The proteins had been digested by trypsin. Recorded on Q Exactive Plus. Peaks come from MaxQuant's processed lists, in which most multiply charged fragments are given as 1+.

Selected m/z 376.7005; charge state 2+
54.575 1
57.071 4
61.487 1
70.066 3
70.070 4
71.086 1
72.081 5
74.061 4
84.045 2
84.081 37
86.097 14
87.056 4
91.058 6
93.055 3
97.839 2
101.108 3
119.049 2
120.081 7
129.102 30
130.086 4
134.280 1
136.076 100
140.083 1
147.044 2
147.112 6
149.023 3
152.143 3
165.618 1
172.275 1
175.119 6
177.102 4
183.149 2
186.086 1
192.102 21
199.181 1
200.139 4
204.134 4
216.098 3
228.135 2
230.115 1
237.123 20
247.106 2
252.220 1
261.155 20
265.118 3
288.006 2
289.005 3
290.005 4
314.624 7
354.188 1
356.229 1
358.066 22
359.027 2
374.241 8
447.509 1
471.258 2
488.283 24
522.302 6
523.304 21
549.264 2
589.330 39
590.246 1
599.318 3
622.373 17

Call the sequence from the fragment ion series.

The precursor at m/z 376.7005, charge 2+, has a neutral mass of 751.386 Da.

y ladder from the C-terminus, baseline water + proton = 19.018:
y1 147.112: +128.094 = K
y2 204.134: +57.022 = G
y3 261.155: +57.021 = G
y4 374.241: +113.086 = L/I
y5 488.283: +114.042 = N
y6 589.330: +101.047 = T
Interval from the last y ion to the full peptide (MH+): 163.06 = Y

Take a proton (1.007) as the start and read the b series from the N-terminus:
b2 265.118: +264.111 = a gap, perhaps T + Y
b 549.264: +284.146 = a gap, perhaps F + H, or Q + R
Last b -> MH+ - H2O (whole peptide): 185.12 = a gap, perhaps G + K

We match the spectrum to YTNLGGK, calculated mass 751.386 Da. Telling L from I takes more than these masses.

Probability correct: 99%
Peak labels: 74.061 immonium T, 84.081 immonium K-17, 86.097 immonium L/I, 87.056 immonium N, 101.108 immonium K, 129.102 y1-18, 130.086 y1-17, 136.076 immonium Y, 147.112 y1, 200.139 int. NL-28, 204.134 y2, 216.098 int. TN, 228.135 int. NL, 237.123 a2, 247.106 b2-18, 261.155 y3, 265.118 b2, 356.229 y4-18, 374.241 y4, 471.258 y5-17, 488.283 y5, 549.264 b5, 589.330 y6